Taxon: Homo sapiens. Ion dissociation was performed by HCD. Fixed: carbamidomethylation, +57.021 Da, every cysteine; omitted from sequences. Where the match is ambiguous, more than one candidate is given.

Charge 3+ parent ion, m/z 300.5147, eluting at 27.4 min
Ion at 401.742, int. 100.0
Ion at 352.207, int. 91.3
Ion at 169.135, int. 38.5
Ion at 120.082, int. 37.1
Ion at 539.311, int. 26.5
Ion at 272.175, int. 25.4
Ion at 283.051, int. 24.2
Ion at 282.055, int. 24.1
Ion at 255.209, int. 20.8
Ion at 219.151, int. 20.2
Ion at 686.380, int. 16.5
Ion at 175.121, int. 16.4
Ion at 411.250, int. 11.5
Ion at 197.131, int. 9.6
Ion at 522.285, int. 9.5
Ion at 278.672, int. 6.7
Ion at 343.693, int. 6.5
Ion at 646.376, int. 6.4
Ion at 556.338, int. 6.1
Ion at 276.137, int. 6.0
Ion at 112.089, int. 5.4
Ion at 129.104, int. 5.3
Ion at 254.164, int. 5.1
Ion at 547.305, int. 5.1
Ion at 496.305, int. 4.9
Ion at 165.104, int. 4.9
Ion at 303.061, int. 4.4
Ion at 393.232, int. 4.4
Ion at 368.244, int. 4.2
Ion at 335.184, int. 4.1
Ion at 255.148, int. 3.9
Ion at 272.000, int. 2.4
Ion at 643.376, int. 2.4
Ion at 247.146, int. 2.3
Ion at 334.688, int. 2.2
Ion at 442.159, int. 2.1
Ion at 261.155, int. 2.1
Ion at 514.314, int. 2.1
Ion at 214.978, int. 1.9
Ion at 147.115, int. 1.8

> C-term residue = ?
Arginine, written R.

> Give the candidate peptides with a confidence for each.
PVFQRPR 99%

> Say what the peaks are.
  401.742 y6^2+
  352.207 y5^2+
  169.135 a2
  120.082 imm F
  539.311 y4-NH3
  272.175 y2
  219.151 int(VF-CO)
  686.380 y5-NH3
  175.121 y1
  411.250 y3-NH3
  197.131 b2
  278.672 y4^2+
  343.693 y5-NH3^2+
  556.338 y4
  276.137 int(FQ)
  112.089 imm R-NH3
  254.164 y2-H2O
  393.232 y6-NH3^2+
  255.148 y2-NH3
  247.146 int(VF)

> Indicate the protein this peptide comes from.
Small ribosomal subunit protein mS23 (MRPS23, Q9Y3D9), residues 44 to 50.

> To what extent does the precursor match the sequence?
Since the calculated m/z is 300.5118, the error works out to +9.5 ppm.

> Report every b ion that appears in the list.
b2.